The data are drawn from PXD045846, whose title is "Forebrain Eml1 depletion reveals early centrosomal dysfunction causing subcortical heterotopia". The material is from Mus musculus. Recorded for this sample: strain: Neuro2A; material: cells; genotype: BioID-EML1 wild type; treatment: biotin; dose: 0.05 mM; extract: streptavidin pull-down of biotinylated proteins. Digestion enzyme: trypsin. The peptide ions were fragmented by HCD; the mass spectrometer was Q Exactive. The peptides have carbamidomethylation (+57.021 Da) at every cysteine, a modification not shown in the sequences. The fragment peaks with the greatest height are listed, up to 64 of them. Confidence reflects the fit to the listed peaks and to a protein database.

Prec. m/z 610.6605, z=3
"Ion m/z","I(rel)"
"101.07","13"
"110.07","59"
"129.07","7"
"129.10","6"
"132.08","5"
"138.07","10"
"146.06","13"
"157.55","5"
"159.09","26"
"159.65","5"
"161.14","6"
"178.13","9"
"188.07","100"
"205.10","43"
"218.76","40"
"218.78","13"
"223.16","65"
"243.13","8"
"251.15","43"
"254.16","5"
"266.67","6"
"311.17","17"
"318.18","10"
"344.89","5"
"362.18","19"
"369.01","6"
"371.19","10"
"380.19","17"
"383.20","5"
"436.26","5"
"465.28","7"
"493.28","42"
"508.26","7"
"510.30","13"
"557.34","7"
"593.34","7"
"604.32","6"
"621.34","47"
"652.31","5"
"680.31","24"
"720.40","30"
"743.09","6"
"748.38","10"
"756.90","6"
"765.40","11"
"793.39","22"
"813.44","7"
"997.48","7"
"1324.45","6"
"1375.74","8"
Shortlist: {"HIEIQVLGDKHGNALW": "confident"}
Modifications: none
Formula: C83H128N24O23
Mass error: +0.7 ppm
Matched intensity: 61%
Bond coverage: 8 of 15
Protein: Propionyl-CoA carboxylase alpha chain, mitochondrial (Pcca, Q91ZA3)
Neutral mass: 1828.960 Da
Residues the ladder does not order: H1-I2, G8-A14
Peak identities: y1 205.10, y2 318.18, y9 997.48, b2 251.15, b3 380.19, b4 493.28, b5 621.34, b5 2+ 311.17, b6 720.40, b14 2+ 756.90, b15 2+ 813.44, y6-NH3 680.31, b3-H2O 362.18, b5-NH3 604.32, b14-NH3 2+ 748.38, a2 223.16, a4 465.28, a5 593.34, internal IE 243.13, internal EIQ 371.19, imm Q 101.07, imm H 110.07, imm W 159.09